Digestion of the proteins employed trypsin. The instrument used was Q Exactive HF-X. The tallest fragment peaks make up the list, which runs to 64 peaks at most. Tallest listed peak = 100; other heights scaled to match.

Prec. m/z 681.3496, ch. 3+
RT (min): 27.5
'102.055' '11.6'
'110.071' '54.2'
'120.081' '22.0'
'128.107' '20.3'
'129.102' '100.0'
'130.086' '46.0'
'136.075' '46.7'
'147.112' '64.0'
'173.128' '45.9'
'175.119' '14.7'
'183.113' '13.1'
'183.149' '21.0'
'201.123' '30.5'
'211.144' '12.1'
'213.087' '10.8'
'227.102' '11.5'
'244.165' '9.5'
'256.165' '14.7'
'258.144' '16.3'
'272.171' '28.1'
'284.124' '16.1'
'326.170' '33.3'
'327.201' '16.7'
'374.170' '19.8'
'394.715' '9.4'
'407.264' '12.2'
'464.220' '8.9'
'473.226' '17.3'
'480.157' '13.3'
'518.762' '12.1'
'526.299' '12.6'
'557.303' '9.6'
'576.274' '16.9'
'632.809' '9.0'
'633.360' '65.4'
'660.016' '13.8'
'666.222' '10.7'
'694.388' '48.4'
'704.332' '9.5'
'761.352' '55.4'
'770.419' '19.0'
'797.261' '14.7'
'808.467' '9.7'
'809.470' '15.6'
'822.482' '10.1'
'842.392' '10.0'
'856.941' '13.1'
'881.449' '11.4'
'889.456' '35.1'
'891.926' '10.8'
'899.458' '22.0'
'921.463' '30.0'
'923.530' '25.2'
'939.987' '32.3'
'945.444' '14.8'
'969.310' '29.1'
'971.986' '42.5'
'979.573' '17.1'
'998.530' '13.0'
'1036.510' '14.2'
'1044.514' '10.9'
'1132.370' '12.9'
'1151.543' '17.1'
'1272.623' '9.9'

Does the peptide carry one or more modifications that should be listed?
Yes. The peptide carries the following: oxidation on M9.

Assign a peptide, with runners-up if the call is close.
1. VTEARPGSM(ox)VVEHPEFLK (0.98)

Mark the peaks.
{"102.06": "immonium E", "110.07": "immonium H", "120.08": "immonium F", "129.10": "y1-H2O", "130.09": "y1-NH3", "147.11": "y1", "173.13": "a2", "183.11": "b2-H2O", "201.12": "b2", "227.10": "int PE", "374.17": "int PEF", "407.26": "y3", "464.22": "b9-H2O++", "473.23": "b9++", "557.30": "b5", "633.36": "y5", "660.02": "prec-CH4SO+++", "770.42": "y6", "856.94": "y15++", "881.45": "y7-H2O", "891.93": "b16++", "899.46": "y7", "921.46": "y16++", "939.99": "y17-CH4SO++", "945.44": "b9", "971.99": "y17++", "998.53": "y8", "1044.51": "b10", "1272.62": "b12"}
Likely interfering peptide: GVVALTKPVPEPR (2+), giving y1 175.12, b3 256.17, y2 272.17, b4 327.20, y6 694.39, y7 822.48, y8 923.53